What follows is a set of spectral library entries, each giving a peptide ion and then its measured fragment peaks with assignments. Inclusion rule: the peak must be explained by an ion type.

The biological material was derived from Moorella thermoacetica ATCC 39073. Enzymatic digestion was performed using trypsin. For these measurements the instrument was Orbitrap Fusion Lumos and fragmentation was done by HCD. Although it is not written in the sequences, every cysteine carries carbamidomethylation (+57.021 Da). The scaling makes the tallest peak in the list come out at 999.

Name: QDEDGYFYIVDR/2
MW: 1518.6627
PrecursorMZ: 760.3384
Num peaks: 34
120.081 96 imm. F
136.076 658 imm. Y
175.119 847 y1
226.083 265 b2-H2O
227.066 334 b2-NH3
244.092 186 b2
245.077 83 int. DE
249.160 902 int. YI-CO
273.120 134 y2-NH3
277.155 716 int. YI
283.145 92 int. YF-CO
284.088 180 int. EDG-H2O
290.147 229 y2
302.100 90 int. EDG
311.139 131 int. YF
355.123 123 b3-H2O
356.109 172 b3-NH3
372.188 81 y3-NH3
373.136 85 b3
389.216 405 y3
470.152 241 b4-H2O
471.141 105 b4-NH3
502.299 480 y4
528.157 350 b5-NH3
665.363 768 y5
691.217 106 b6-NH3
751.335 366 precursor-H2O++
751.835 451 precursor-H2O++ 13C
812.431 999 y6
975.496 361 y7
1032.515 730 y8
1147.543 456 y9
1276.587 308 y10
1391.615 148 y11
Match confidence: secure, 99%

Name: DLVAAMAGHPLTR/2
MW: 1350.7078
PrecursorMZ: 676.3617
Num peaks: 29
110.072 130 imm. H
129.066 50 int. AG
143.117 71 int. VA-CO
171.113 65 int. VA
175.120 232 y1
187.144 106 int. LT-CO
197.129 60 int. LT-H2O
201.124 553 a2
215.139 89 int. LT
229.118 699 b2
242.150 53 int. VAA
276.167 60 y2
328.187 378 b3
399.224 227 b4
441.735 130 y8++
469.276 59 y4-NH3
470.263 166 b5
477.254 135 y9++
486.304 388 y4
512.776 198 y10++
562.305 112 y11++
601.302 50 b6
623.364 145 y5
680.387 489 y6
751.423 568 y7
882.462 684 y8
953.500 737 y9
1024.536 999 y10
1123.602 202 y11
Match confidence: secure, 99%

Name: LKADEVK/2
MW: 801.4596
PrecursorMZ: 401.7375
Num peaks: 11
129.103 999 y1-H2O
130.087 180 y1-NH3
147.113 314 y1
246.182 185 y2
336.684 39 y6-NH3++
357.215 75 y3-H2O
375.225 48 y3
490.251 72 y4
543.279 42 y5-H2O
561.289 285 y5
689.389 95 y6
Match confidence: secure, 99%

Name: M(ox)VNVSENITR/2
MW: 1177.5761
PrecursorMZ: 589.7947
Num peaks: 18
158.093 43 y1-NH3
175.119 254 y1
183.114 50 b2-CH4SO
219.116 863 a2
244.093 44 int. EN
247.111 310 b2
276.163 109 y2
297.156 87 b3-CH4SO
361.153 229 b3
460.221 60 b4
503.294 180 y4
632.343 125 y5
719.369 780 y6
818.437 325 y7
914.472 53 y8-H2O
915.462 146 y8-NH3
932.480 999 y8
1031.550 118 y9
Match confidence: secure, 99%